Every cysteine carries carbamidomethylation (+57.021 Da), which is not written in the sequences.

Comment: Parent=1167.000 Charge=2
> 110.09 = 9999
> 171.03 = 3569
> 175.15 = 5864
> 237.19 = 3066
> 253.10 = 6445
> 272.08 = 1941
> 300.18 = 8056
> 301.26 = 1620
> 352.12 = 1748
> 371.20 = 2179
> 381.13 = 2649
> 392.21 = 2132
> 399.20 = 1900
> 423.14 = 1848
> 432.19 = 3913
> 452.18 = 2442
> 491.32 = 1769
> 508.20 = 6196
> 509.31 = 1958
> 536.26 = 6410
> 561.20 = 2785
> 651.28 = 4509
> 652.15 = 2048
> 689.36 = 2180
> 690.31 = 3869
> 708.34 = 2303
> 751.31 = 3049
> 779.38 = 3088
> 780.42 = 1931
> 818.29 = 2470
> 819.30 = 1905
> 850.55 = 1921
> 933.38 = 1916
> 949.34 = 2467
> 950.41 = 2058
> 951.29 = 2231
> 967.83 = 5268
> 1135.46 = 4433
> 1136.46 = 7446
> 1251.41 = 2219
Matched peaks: 175.15 [y(1)+] | 432.19 [y(3)+] | 561.20 [y(4)+] | 690.31 [y(5)+] | 819.30 [y(6)+] | 950.41 [y(7)+] | 1136.46 [y(8)+] | 1251.41 [y(9)+] | 967.83 [y(16)++] | 171.03 [b(2)+] | 300.18 [b(3)+] | 399.20 [b(4)+] | 536.26 [b(5)+] | 651.28 [b(6)+] | 708.34 [b(7)+] | 779.38 [b(8)+] | 850.55 [b(9)+] | 381.13 [b(4)-H2O+] | 272.08 [a(3)+] | 371.20 [a(4)+] | 751.31 [a(8)+] | 933.38 [b(10)-H2O+ or y(7)-NH3+] | 951.29 [b(10)+ or b(17)++] | 110.09 [imm. H] | 652.15 [b(6)+ isotope] | 780.42 [b(8)+ isotope]
Peptide matches:
1. IGEVHDGAATMDWMEQ[Deamidated]EQER - 80%
2. IGEVHDGAATMDWMEQEQER with an M+1 precursor - 10%
The extra dalton could be deamidation or an isotope peak.
Neutral mass: 2331.985 Da

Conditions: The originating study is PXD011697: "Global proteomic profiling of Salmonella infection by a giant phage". The sample material stems from Salmonella phage SPN3US. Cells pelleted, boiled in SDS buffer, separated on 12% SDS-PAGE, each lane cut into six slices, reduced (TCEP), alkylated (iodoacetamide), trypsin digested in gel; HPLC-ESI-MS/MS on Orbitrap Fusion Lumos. Sample conditions: material: cells; medium: M9CA medium with glucose. Protease: trypsin. Run on Orbitrap Fusion Lumos. Fragment masses are of low resolution, good to about 0.5 m/z.